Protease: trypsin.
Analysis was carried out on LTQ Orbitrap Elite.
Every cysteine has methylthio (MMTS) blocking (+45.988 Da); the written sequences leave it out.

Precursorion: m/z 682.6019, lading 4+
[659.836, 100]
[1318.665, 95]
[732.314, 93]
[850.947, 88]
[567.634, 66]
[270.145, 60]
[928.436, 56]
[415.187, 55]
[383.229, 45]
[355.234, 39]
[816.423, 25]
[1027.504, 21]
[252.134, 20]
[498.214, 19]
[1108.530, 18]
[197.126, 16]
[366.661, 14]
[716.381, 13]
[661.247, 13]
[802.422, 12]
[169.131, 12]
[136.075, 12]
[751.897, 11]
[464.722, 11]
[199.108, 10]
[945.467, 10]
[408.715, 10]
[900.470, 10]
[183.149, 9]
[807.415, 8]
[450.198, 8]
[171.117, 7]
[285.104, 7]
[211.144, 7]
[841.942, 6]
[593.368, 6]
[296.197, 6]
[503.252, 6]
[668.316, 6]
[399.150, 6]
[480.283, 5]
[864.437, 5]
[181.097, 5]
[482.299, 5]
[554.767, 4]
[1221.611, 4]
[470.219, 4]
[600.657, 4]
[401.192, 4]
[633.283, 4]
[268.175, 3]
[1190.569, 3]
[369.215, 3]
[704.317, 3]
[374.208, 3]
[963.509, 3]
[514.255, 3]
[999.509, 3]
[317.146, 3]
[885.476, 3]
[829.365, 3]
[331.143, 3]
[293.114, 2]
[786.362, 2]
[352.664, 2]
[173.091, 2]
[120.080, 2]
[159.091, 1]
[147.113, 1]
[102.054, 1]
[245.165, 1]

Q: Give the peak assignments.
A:
y1: 147.11
y7: 816.42
y7 2+: 408.72
y8: 945.47
y9: 1108.53
y9 2+: 554.77
y10: 1221.61
y11: 1318.67
y11 2+: 659.84
y12 2+: 716.38
y13 2+: 751.90
y14 2+: 802.42
y15 2+: 850.95
y15 3+: 567.63
y16 3+: 600.66
b2: 285.10
b3: 399.15
b4: 498.21
b5 2+: 331.14
b6: 732.31
b6 2+: 366.66
b7: 829.37
b7 2+: 415.19
b8: 928.44
b8 2+: 464.72
b9: 1027.50
b9 2+: 514.26
y15-H2O 2+: 841.94
b6-CH4SO: 668.32
b8-CH4SO: 864.44
b9-CH4SO: 963.51
a4: 470.22
a6: 704.32
a9: 999.51
int. TA: 173.09
int. PT-H2O: 181.10
int. IP-CO: 183.15
int. PT: 199.11
int. IP: 211.14
int. PTA-H2O: 252.13
int. PTA: 270.15
int. YE: 293.11
int. PVV: 296.20
int. VPTA: 369.22
int. PIY: 374.21
int. PTAI: 383.23
int. PTAIP: 480.28
int. PIYE: 503.25
int. PTAIPI: 593.37
imm(E): 102.05
imm(Y): 136.08

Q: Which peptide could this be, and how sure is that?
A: M[+15.9949]HNVYAPVVPTAIPIYEPLRPGCK (confident)